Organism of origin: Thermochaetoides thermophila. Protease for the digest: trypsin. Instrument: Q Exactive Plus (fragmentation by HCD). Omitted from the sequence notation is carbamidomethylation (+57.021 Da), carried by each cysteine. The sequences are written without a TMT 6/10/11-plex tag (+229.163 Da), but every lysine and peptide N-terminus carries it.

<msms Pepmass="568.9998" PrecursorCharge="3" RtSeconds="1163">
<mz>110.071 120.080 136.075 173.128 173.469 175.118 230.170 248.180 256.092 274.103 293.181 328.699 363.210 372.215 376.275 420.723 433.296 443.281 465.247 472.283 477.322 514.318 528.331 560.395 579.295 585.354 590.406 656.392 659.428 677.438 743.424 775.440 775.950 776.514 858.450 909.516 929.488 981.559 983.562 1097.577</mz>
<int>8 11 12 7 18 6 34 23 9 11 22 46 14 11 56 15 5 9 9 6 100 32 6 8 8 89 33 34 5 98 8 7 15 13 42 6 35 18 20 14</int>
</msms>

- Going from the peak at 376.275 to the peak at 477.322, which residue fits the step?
  The spacing comes out at 101.047. That corresponds to threonine (T), residue mass 101.048.

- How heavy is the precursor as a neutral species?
  (m/z − 1.00728) × 3 = 1703.978 Da.

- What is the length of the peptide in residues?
  Its length is 14 residues.

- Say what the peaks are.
  376.28: y1
477.32: y2
590.41: y3
677.44: y4
776.51: y5
443.28: b3
514.32: b4
585.35: b5
656.39: b6
743.42: b7
858.45: b8
929.49: b9
659.43: y4-H2O
1097.58: b11-H2O
256.09: ASN(deam)-H2O internal
274.10: ASN(deam) internal
230.17: intact tag

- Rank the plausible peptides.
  {"AAAAAASN(deam)AVSITK": 0.99}